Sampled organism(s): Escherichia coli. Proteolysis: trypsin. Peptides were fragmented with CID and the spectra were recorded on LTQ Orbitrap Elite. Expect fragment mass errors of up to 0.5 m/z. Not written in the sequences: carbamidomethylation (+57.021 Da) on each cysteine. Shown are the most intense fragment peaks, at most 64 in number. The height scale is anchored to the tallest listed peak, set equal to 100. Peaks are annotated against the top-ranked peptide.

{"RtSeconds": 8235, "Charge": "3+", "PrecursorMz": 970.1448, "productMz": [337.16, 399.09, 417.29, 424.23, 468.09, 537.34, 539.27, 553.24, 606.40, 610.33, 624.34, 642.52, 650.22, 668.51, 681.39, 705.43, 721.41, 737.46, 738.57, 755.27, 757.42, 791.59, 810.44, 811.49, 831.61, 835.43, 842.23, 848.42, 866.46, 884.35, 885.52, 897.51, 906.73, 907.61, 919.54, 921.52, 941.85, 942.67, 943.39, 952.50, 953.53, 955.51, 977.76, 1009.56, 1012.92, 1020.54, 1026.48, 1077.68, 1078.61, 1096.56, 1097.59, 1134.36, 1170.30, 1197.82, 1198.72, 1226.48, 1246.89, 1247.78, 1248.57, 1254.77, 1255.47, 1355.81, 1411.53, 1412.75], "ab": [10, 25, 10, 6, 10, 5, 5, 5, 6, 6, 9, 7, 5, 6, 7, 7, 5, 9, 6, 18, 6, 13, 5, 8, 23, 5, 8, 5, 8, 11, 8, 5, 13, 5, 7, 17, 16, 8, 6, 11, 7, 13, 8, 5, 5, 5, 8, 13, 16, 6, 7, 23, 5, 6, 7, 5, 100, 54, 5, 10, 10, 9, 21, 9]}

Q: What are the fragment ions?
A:
  399.09 b_4-18
  417.29 b_4
  553.24 b_6-18
  624.34 b_7-18
  737.46 b_8-18
  738.57 b_8-18+i
  755.27 b_8
  791.59 y_14^2
  811.49 y_7
  831.61 y_24^3
  842.23 y_15^2
  866.46 b_9-18
  884.35 b_9
  885.52 b_9+i
  906.73 y_16^2
  941.85 y_17^2
  955.51 b_10
  977.76 y_18^2
  1012.92 y_19^2
  1026.48 b_11
  1077.68 y_20^2
  1097.59 b_12
  1134.36 y_21^2
  1226.48 b_13
  1246.89 y_24^2
  1411.53 y_12

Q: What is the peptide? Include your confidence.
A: SLSEPGALEAAAETGLPVCLMHMQGNPK (prob. 0.99)

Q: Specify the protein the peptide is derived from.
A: Dihydropteroate synthase (folP, P0AC13), residues 119 to 146.

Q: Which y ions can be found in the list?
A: y7, y12, y14, y15, y16, y17, y18, y19, y20, y21 and y24.

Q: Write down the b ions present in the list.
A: b4, b8, b9, b10, b11, b12 and b13.

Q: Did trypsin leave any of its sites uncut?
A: Zero missed sites.